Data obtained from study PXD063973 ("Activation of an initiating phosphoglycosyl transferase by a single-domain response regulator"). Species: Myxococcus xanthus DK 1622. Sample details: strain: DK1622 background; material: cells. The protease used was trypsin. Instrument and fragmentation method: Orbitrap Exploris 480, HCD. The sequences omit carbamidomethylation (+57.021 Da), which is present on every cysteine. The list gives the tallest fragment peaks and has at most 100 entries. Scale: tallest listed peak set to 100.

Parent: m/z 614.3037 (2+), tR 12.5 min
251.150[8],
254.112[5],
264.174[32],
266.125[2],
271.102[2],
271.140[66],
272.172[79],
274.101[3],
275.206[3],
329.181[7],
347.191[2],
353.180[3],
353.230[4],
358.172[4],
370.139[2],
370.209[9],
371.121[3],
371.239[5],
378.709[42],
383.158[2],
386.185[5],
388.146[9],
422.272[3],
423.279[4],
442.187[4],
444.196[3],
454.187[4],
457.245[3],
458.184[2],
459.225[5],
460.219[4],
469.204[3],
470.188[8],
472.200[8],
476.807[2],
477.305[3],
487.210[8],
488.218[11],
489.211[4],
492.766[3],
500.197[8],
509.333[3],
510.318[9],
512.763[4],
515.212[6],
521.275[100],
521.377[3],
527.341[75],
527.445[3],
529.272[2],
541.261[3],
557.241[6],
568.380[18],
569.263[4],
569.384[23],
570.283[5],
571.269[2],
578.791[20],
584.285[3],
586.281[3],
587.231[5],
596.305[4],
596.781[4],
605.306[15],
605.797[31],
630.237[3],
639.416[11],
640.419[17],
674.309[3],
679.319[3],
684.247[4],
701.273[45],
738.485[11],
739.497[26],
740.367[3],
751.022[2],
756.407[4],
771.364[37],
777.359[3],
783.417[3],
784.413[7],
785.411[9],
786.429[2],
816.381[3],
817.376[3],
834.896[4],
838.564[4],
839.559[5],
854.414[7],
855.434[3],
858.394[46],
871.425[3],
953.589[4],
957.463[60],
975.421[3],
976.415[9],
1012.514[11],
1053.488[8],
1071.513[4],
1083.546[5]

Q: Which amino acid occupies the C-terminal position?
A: R, that is, arginine.

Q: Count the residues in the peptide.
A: The peptide has 12 residues.

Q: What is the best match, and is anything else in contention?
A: NGVVSPGETDPR 0.99

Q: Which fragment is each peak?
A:
mz,ion
254.112,b3-NH3
271.140,b3
272.172,y2
353.180,b4-NH3
370.209,b4
386.185,y7^2
457.245,b5
500.197,int. PGETD
674.309,y6
740.367,b8
771.364,y7
858.394,y8
957.463,y9
1053.488,b11

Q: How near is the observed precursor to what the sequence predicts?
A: The theoretical value, m/z 614.3018, yields a relative error of +3.0 ppm.

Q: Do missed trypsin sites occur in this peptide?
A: Missed sites: 0.

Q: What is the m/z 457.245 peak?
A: The peak at m/z 457.245 is b5: the first 5 residues (NGVVS), charge 1+.

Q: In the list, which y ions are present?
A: y2, y6, y7, y8 and y9.